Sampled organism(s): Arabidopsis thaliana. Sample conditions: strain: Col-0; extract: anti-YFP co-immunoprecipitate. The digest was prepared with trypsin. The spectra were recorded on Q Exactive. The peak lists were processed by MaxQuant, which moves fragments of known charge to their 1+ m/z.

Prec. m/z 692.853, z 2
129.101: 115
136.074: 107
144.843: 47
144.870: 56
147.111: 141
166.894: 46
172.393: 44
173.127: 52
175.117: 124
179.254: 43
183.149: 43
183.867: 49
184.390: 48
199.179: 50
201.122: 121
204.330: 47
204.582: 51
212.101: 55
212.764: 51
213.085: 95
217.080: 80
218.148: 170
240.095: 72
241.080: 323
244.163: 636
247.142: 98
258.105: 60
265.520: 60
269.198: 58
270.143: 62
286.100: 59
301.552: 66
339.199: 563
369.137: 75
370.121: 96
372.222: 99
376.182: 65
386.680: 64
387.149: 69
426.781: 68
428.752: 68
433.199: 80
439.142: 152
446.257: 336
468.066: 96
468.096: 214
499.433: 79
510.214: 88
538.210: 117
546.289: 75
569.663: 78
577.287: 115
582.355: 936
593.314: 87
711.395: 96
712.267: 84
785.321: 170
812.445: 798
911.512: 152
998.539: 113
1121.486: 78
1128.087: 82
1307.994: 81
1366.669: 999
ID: QEESVTEPLQPK, probability 99%
Theoretical neutral mass: 1383.6882 Da
Bond coverage: 9 of 11
Order not shown by the fragments: Q1-E2, P8-L9
Peak assignments:
129.101	y1-H2O
147.111	y1
173.127	internal VT-CO
201.122	internal VT
217.080	internal ES
240.095	b2-H2O
241.080	b2-NH3
244.163	y2
258.105	b2
339.199	internal PLQ
369.137	b3-H2O
370.121	b3-NH3
372.222	y3
387.149	b3
582.355	y5
711.395	y6
785.321	b7-H2O
812.445	y7
911.512	y8
998.539	y9